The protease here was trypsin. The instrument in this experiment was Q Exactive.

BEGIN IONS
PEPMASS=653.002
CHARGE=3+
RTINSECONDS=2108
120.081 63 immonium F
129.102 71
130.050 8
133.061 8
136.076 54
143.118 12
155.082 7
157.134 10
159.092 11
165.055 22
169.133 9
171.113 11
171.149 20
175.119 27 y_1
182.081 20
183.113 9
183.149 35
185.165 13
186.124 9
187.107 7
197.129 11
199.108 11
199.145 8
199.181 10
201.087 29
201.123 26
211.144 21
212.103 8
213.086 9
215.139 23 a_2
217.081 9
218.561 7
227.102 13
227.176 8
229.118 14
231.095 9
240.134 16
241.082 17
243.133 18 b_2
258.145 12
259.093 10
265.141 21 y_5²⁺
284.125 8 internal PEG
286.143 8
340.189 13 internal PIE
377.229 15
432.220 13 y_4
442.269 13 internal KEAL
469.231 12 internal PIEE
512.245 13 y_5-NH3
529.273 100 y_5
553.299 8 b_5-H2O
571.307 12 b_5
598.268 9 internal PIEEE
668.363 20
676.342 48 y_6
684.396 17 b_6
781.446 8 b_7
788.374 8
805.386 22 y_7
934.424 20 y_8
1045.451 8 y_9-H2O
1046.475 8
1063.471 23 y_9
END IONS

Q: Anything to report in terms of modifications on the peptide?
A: No modifications to list.

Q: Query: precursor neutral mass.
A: That works out to 1955.984 Da: (m/z − 1.00728) × 3.

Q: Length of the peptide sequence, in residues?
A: 17 amino acid residues.

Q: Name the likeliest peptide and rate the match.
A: IEKEALPIEEEFPEGAR
Estimated confidence: 0.99
Lower-ranked matches: none

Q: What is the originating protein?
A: 5'-3' exoribonuclease 1 (AA0117_g2795, A0A4Q4NPD8, Alternaria alternata), residues 910 to 926.

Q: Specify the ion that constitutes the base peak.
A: m/z: 529.273 | Ion: y_5 | Description: the last 5 residues (PEGAR), charge 1+

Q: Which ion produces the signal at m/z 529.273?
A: The peak at m/z 529.273 is y_5: the last 5 residues (PEGAR), charge 1+.